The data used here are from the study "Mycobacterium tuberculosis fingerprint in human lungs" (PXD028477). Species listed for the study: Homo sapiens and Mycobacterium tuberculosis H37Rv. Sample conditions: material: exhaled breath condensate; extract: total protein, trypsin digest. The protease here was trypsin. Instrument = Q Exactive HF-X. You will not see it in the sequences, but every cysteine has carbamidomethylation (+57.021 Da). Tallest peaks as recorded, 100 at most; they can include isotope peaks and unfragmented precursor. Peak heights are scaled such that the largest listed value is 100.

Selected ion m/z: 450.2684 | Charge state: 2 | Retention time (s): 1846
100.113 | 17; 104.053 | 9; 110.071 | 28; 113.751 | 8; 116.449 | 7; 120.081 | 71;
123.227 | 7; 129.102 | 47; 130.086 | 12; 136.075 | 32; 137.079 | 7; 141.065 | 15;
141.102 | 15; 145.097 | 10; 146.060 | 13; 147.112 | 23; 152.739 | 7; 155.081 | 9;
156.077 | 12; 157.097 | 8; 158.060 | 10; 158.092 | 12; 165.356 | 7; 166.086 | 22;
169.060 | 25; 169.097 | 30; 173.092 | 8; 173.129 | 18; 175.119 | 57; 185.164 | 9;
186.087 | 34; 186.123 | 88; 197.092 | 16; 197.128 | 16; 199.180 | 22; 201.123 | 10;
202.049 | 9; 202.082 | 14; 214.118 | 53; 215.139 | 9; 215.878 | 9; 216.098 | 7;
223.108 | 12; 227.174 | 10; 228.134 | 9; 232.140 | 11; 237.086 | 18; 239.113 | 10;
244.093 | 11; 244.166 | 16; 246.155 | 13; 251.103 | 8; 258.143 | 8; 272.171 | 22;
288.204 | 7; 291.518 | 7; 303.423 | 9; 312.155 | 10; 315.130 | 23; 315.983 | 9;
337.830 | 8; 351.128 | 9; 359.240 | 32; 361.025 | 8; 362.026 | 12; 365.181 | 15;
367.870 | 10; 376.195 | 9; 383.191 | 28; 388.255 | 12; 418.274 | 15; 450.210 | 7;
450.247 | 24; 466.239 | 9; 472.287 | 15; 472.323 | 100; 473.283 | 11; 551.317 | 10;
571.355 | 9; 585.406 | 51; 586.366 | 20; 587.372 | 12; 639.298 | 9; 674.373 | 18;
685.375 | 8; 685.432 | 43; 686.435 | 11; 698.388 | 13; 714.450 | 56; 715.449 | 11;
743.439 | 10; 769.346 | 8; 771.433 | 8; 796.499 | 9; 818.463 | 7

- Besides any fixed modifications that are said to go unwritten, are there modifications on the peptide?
  None.

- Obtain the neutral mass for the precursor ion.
  By the relation M = (m/z − 1.00728) × 2, M is 898.522 Da.

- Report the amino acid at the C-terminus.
  Arginine (R)

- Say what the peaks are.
  * 158.09 = a2
* 169.06 = b2-17
* 175.12 = y1
* 186.09 = b2
* 246.16 = y2
* 315.13 = b3
* 359.24 = y3
* 472.32 = y4
* 585.41 = y5
* 714.45 = y6
* 715.45 = y6 iso1

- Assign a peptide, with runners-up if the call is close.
  * ANEILLAR (confident)

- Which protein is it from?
  Probable phosphoglucomutase PgmA (Glucose phosphomutase) (PGM) (pgmA, I6Y2G3, Mycobacterium tuberculosis), residues 178 to 185.